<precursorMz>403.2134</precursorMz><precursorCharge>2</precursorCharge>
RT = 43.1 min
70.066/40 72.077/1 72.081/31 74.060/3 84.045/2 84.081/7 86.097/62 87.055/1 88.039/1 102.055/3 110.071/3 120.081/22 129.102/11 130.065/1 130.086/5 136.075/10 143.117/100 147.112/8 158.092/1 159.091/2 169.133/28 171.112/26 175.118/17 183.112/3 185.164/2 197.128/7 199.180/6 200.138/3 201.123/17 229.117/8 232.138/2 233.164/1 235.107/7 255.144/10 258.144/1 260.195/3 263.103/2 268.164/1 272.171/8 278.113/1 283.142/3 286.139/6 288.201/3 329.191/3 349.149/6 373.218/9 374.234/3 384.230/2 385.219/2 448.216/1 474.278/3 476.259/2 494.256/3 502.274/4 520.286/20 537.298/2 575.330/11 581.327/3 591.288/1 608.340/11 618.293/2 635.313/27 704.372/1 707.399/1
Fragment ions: 175.118: y(1)+; 272.171: y(2)+; 373.218: y(3)+; 520.286: y(4)+; 635.313: y(5)+; 171.112: b(2)+; 286.139: b(3)+; 158.092: y(1)-NH3+; 255.144: y(2)-NH3+; 502.274: y(4)-H2O+; 143.117: a(2)+; 258.144: a(3)+; 201.123: internal-LD-CO; 229.117: internal-LD; 235.107: internal-DF-CO; 263.103: internal-DF; 70.066: imm(P); 74.060: imm(T); 86.097: imm(L/I); 88.039: imm(D); 120.081: imm(F)
Top hit: GLDFTPR
Confidence: 99%
Modified residues: none; Molecular formula: C36H56N10O11; Precursor mass error: -0.9 ppm; Bonds covered: 5 of 6; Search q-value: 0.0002; Neutral mass: 804.412 Da; Order not shown by the fragments: G1-L2

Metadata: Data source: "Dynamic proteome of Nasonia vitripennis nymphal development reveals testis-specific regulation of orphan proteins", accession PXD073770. Species: Nasonia vitripennis. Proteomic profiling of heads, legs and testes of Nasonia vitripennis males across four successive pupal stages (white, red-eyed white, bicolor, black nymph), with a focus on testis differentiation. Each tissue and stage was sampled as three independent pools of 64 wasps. Enzymatic digestion was performed using trypsin. Acquired on Q Exactive HF.